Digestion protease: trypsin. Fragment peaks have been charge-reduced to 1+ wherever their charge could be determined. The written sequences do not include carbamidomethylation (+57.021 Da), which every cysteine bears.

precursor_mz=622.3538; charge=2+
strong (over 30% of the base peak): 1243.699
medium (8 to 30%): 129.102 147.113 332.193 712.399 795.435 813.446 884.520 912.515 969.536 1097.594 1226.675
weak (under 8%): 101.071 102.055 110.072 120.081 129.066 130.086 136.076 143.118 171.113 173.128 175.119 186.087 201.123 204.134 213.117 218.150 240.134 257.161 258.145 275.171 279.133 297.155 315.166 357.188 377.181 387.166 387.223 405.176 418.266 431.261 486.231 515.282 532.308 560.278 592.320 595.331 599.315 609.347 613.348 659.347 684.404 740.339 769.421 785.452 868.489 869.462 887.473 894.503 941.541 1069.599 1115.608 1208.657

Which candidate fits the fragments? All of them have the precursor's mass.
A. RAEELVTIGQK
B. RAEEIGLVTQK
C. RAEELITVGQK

Select C (RAEELITVGQK).

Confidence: confident, 99%
Annotated peaks: 101.07 is Q immonium | 102.06 is E immonium | 129.10 is y1-H2O | 130.09 is y1-NH3 | 147.11 is y1 | 257.16 is y2-H2O | 258.15 is y2-NH3 | 275.17 is y2 | 315.17 is y3-NH3 | 332.19 is y3 | 357.19 is b3 | 431.26 is y4 | 486.23 is b4 | 515.28 is y5-NH3 | 532.31 is y5 | 599.32 is b5 | 613.35 is precursor-H2O²⁺ | 684.40 is a6 | 712.40 is b6 | 785.45 is a7 | 795.44 is b7-H2O | 813.45 is b7 | 884.52 is a8 | 894.50 is b8-H2O | 912.52 is b8 | 941.54 is a9 | 969.54 is b9 | 1069.60 is a10 | 1097.59 is b10 | 1243.70 is precursor